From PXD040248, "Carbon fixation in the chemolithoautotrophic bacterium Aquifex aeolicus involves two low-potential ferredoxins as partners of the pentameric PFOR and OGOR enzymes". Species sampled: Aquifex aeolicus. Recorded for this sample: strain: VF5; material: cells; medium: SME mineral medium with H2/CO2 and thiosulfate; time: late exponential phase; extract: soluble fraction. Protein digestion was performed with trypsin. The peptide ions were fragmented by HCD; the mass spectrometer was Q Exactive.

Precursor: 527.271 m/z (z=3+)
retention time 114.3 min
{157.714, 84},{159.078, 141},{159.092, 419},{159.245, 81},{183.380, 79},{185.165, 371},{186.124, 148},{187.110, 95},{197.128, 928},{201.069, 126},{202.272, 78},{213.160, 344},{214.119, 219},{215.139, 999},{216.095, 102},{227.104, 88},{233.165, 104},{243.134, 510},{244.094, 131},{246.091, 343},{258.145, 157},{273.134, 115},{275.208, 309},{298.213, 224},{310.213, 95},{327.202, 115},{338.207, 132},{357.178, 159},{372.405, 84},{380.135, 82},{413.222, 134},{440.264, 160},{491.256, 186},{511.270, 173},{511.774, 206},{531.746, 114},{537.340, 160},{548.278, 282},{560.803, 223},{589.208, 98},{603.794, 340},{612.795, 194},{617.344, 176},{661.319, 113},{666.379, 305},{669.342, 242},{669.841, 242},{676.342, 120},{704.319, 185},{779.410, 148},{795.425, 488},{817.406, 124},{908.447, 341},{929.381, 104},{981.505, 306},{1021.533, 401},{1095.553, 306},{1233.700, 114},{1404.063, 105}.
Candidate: EILENWEEYVKK (prob. 99%)
Elemental formula: C73H110N16O23; Calculated mass: 1578.7930 Da; Matched intensity: 43%; Bonds covered: 8 of 11; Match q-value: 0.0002; From protein: Glutamate synthase [NADPH] large chain (gltB, O67512); Protein positions: 1453-1464; Taxon: Aquifex aeolicus; Neutral mass: 1578.791 Da; Order not fixed by the main ion series: E1-I2, Y9-V10
Fragment matches:
275.208 y2 +KK
537.340 y4 +YV
666.379 y5 +E
795.425 y6 +E
981.505 y7 +W
491.256 y7²⁺
1095.553 y8 +N
548.278 y8²⁺
612.795 y9²⁺ +E
669.342 y10²⁺ +L
243.134 b2 +EI
603.794 y9-H2O²⁺
338.207 b3-H2O
215.139 a2
357.178 internal-LEN
159.092 immonium W
669.841 y10²⁺ 13C